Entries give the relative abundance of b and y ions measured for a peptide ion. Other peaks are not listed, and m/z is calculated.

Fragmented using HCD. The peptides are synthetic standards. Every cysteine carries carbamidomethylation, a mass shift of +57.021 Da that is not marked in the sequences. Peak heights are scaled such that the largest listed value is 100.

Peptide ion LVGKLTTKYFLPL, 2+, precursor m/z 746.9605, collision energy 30
213.160	7	b(2)+
229.155	100	y(2)+
342.239	6	y(3)+
398.276	3	b(4)+
511.360	6	b(5)+
576.345	2	b(10)++
612.408	3	b(6)+
632.887	4	b(11)++
640.884	3	y(11)++
681.413	1	b(12)++
713.456	2	b(7)+
841.551	3	b(8)+
982.561	2	y(8)+
1004.614	2	b(9)+
1095.645	2	y(9)+
1151.682	7	b(10)+
1264.766	23	b(11)+
1280.761	1	y(11)+

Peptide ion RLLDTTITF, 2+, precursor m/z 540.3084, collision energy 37
166.086	73	y(1)+
267.134	72	y(2)+
270.192	2	b(2)+
383.277	6	b(3)+
457.769	6	b(8)++
498.303	46	b(4)+
599.351	18	b(5)+
700.399	100	b(6)+
813.483	45	b(7)+
914.531	11	b(8)+

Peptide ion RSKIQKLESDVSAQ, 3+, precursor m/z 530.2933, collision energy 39
147.076	100	y(1)+
218.114	23	y(2)+
244.140	3	b(2)+
305.146	1	y(3)+
371.240	10	b(6)++
372.235	6	b(3)+
427.782	8	b(7)++
485.319	7	b(4)+
492.303	7	b(8)++
535.819	7	b(9)++
593.333	14	b(10)++
613.378	11	b(5)+
642.867	3	b(11)++
686.383	2	b(12)++
741.473	5	b(6)+
854.557	3	b(7)+
983.600	2	b(8)+
1185.659	2	b(10)+

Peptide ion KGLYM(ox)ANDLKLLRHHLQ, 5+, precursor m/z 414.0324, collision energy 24
147.076	34	y(1)+
186.124	4	b(2)+
260.160	13	y(2)+
299.208	39	b(3)+
305.157	5	b(5)++
348.886	2	y(8)+++
386.580	100	y(9)+++
397.219	6	y(3)+
402.235	5	y(6)++
424.923	3	y(10)+++
458.777	37	y(7)++
462.271	79	b(4)+
462.937	19	y(11)+++
486.616	97	y(12)+++
522.825	26	y(8)++
534.278	2	y(4)+
535.628	37	y(13)+++
557.312	2	b(14)+++
579.367	11	y(9)++
589.982	3	y(14)+++
602.998	3	b(15)+++
609.307	5	b(5)+
636.880	17	y(10)++
693.902	17	y(11)++
729.420	8	y(12)++
803.464	4	y(6)+
916.548	2	y(7)+

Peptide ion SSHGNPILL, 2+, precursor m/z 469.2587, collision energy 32
132.102	23	y(1)+
245.186	49	y(2)+
290.627	60	b(6)++
312.130	8	b(3)+
369.152	11	b(4)+
483.195	100	b(5)+
580.247	58	b(6)+
693.331	61	b(7)+
806.416	9	b(8)+

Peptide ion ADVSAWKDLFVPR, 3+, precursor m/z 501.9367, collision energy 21
186.124	1	y(3)++
187.071	16	b(2)+
259.658	3	y(4)++
272.172	11	y(2)+
286.140	9	b(3)+
316.200	1	y(5)++
371.240	12	y(3)+
373.172	4	b(4)+
437.209	3	b(8)++
437.761	3	y(7)++
444.209	2	b(5)+
493.751	3	b(9)++
518.309	24	y(4)+
530.801	15	y(8)++
566.319	25	y(9)++
609.835	100	y(10)++
630.288	1	b(6)+
631.393	2	y(5)+
659.369	55	y(11)++
716.883	17	y(12)++
746.420	5	y(6)+
873.410	7	b(8)+
986.494	5	b(9)+
1133.563	2	b(10)+

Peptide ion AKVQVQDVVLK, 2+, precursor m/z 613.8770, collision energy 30
147.113	25	y(1)+
200.139	67	b(2)+
260.197	32	y(2)+
299.208	30	b(3)+
359.265	13	y(3)+
385.214	2	b(7)++
427.266	7	b(4)+
434.748	2	b(8)++
458.334	12	y(4)+
514.311	2	y(9)++
526.335	7	b(5)+
573.361	8	y(5)+
578.358	26	y(10)++
654.393	6	b(6)+
701.419	27	y(6)+
769.420	15	b(7)+
800.488	43	y(7)+
868.489	17	b(8)+
928.546	63	y(8)+
967.557	31	b(9)+
1027.615	100	y(9)+
1080.641	12	b(10)+

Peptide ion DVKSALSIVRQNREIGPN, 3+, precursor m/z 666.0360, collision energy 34
133.061	4	y(1)+
215.103	5	b(2)+
230.114	8	y(2)+
287.135	6	y(3)+
343.198	2	b(3)+
430.230	4	b(4)+
501.267	1	b(5)+
542.286	1	y(9)++
591.821	2	y(10)++
614.351	1	b(6)+
648.363	2	y(11)++
691.879	12	y(12)++
748.421	12	y(13)++
783.939	27	y(14)++
827.455	100	y(15)++
883.997	4	b(16)++
891.503	29	y(16)++
927.464	1	y(8)+

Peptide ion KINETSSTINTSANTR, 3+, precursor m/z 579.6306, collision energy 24
175.119	2	y(1)+
242.186	2	b(2)+
274.643	2	y(5)++
276.167	3	y(2)+
325.167	7	y(6)++
356.229	2	b(3)+
382.188	10	y(7)++
390.210	12	y(3)+
431.219	5	b(8)++
438.730	5	y(8)++
461.247	37	y(4)+
485.272	5	b(4)+
487.761	4	b(9)++
544.783	5	b(10)++
548.279	66	y(5)+
595.307	22	b(11)++
649.326	48	y(6)+
673.352	7	b(6)+
760.384	9	b(7)+
763.369	100	y(7)+
861.431	71	b(8)+
876.453	5	y(8)+
974.515	28	b(9)+
1088.558	9	b(10)+

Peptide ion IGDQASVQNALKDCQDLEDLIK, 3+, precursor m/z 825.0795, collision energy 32
147.113	81	y(1)+
171.113	38	b(2)+
260.197	68	y(2)+
286.140	32	b(3)+
373.281	49	y(3)+
414.198	17	b(4)+
488.308	41	y(4)+
617.350	10	y(5)+
688.840	33	y(11)++
730.435	32	y(6)+
837.922	15	y(14)++
845.461	15	y(7)+
901.951	56	y(15)++
951.485	44	y(16)++
995.002	85	y(17)++
1030.520	100	y(18)++
1094.549	12	y(19)++
1133.551	28	y(9)+
1152.063	31	y(20)++
1180.574	85	y(21)++
1248.578	58	y(10)+
1376.673	38	y(11)+
1560.794	10	y(13)+

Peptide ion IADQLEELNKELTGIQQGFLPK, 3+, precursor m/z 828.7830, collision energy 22
147.113	3	y(1)+
185.128	13	b(2)+
244.166	100	y(2)+
300.155	6	b(3)+
357.250	30	y(3)+
409.232	10	y(7)++
428.214	13	b(4)+
465.774	6	y(8)++
494.285	8	y(9)++
504.318	6	y(4)+
541.298	14	b(5)+
544.809	24	y(10)++
561.340	20	y(5)+
577.806	3	b(10)++
601.351	6	y(11)++
642.328	39	b(11)++
670.341	10	b(6)+
689.398	24	y(6)+
698.870	23	b(12)++
729.919	4	y(13)++
749.393	27	b(13)++
777.904	24	b(14)++
786.941	8	y(14)++
799.383	8	b(7)+
817.457	59	y(7)+
834.446	21	b(15)++
843.483	8	y(15)++
898.475	11	b(16)++
908.004	10	y(16)++
912.467	7	b(8)+
930.541	11	y(8)+
962.505	11	b(17)++
972.525	28	y(17)++
987.562	41	y(9)+
991.015	7	b(18)++
1026.510	4	b(9)+
1029.068	15	y(18)++
1064.550	20	b(19)++
1088.610	30	y(10)+
1093.097	6	y(19)++
1121.092	28	b(20)++
1150.610	17	y(20)++
1154.605	1	b(10)+
1186.129	7	y(21)++
1201.694	4	y(11)+
1283.648	8	b(11)+
1396.732	10	b(12)+
1497.780	4	b(13)+
1554.801	3	b(14)+
1667.885	4	b(15)+

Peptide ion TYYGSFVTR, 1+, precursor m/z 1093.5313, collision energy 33
175.119	100	y(1)+
265.118	48	b(2)+
276.167	29	y(2)+
375.235	17	y(3)+
428.182	11	b(3)+
485.203	19	b(4)+
522.303	19	y(4)+
572.235	17	b(5)+
609.336	9	y(5)+
666.357	11	y(6)+
719.304	16	b(6)+
818.372	11	b(7)+
829.420	14	y(7)+
992.484	15	y(8)+

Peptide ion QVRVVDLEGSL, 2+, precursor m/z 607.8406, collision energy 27
132.102	51	y(1)+
219.134	63	y(2)+
228.134	3	b(2)+
276.155	31	y(3)+
349.203	8	b(6)++
384.235	4	b(3)+
405.198	12	y(4)+
405.745	16	b(7)++
470.267	42	b(8)++
483.304	4	b(4)+
498.777	43	b(9)++
518.282	4	y(5)+
542.293	20	b(10)++
582.372	29	b(5)+
633.309	3	y(6)+
697.399	55	b(6)+
810.483	58	b(7)+
939.526	100	b(8)+
987.547	6	y(9)+
996.547	62	b(9)+
1083.579	26	b(10)+